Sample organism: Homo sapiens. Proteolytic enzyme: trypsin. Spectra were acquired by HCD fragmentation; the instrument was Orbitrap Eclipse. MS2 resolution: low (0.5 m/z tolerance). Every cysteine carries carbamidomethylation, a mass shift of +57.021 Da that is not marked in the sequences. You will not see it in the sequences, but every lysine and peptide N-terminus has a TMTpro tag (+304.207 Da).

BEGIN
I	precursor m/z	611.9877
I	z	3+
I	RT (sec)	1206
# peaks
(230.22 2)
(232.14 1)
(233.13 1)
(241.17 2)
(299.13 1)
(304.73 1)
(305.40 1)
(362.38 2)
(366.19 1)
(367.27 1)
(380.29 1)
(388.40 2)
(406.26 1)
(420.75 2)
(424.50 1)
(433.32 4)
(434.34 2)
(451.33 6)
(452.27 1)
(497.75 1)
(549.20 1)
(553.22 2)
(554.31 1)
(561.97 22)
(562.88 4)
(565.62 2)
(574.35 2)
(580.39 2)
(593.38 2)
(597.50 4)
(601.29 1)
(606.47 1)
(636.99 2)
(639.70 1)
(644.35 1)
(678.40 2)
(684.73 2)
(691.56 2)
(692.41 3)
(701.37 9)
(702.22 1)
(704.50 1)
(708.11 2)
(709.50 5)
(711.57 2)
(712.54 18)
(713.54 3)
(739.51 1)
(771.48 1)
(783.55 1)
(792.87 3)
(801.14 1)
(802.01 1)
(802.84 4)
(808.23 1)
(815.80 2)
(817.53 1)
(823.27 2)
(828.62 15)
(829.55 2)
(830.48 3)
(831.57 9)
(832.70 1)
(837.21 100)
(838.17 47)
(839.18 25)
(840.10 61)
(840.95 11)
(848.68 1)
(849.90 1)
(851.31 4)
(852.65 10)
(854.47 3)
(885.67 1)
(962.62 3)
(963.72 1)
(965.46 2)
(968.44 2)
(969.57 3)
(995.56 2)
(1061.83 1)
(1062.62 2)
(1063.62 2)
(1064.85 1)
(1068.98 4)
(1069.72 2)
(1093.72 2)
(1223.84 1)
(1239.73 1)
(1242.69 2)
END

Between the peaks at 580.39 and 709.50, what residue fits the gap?
Observed 129.11, residue mass 129.04, matched to glutamate (E).

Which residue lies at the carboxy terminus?
Lysine [K].

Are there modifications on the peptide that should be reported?
Nope.

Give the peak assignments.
{"y1": 451.33, "y2": 580.39, "y3": 709.50, "y6^2": 561.97, "b2": 597.50, "b3": 712.54, "b4^2": 420.75, "b5": 969.57, "y1 M+1": 452.27, "b3 M+1": 713.54}

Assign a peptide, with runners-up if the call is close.
- EYDQEREEK (prob. 99%)

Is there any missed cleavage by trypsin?
1 missed: after R6.

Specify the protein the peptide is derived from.
Golgin subfamily A member 4 (GOLGA4, Q13439), residues 1970 to 1978.

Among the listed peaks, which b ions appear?
b2, b3, b4 and b5.